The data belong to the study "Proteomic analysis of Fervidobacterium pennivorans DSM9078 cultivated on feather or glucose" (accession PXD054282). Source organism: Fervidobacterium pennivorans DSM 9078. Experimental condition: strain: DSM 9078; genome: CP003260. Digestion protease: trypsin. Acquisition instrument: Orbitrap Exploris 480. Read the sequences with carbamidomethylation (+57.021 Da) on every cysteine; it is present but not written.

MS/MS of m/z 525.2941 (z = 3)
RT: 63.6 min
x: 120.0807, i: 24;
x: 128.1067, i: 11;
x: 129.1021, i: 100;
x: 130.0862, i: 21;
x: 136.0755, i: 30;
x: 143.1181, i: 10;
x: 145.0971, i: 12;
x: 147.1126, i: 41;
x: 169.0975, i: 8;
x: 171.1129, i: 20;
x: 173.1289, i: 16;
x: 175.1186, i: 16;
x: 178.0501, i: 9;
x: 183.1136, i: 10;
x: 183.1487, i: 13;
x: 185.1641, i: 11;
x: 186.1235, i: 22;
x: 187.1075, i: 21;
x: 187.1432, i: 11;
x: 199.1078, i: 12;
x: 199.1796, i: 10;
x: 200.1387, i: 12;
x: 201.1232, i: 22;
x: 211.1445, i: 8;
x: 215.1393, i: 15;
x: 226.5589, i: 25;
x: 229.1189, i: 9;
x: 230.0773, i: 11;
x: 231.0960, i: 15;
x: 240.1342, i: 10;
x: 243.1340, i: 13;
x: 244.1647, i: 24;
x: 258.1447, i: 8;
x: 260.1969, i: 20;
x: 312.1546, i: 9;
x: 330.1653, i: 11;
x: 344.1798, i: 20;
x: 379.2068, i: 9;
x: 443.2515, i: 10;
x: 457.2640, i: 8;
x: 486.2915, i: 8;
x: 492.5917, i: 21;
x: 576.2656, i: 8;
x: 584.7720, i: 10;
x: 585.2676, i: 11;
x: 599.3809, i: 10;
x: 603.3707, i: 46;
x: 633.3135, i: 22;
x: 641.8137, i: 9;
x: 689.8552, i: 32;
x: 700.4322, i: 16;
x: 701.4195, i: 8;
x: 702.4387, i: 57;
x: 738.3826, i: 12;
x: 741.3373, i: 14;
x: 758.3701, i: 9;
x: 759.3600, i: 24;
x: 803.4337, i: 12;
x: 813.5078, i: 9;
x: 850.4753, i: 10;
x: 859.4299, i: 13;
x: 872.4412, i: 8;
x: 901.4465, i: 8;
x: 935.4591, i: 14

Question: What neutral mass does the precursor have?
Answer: Computed: 1572.860 Da. Method: (m/z − 1.00728) × 3.

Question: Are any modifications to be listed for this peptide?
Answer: The answer is no.

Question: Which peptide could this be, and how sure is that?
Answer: EKIEDSGIVTEIIK (99%)

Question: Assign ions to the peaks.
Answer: 147.1126 -> y1 +K, 260.1969 -> y2 +I, 187.1432 -> y3++ +I, 603.3707 -> y5 +TE, 702.4387 -> y6 +V, 258.1447 -> b2 +EK, 872.4412 -> b8, 129.1021 -> y1-H2O, 130.0862 -> y1-NH3, 240.1342 -> b2-H2O, 741.3373 -> b7-H2O, 312.1546 -> VTE-H2O internal, 330.1653 -> VTE internal, 344.1798 -> TEI internal, 443.2515 -> IVTE internal, 457.2640 -> TEII internal

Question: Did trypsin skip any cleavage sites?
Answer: Cleavage did not occur after K2; the total is 1.

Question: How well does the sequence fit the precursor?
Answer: The error is -0.4 ppm, given a calculated m/z of 525.2943.

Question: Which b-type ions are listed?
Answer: b2 and b8.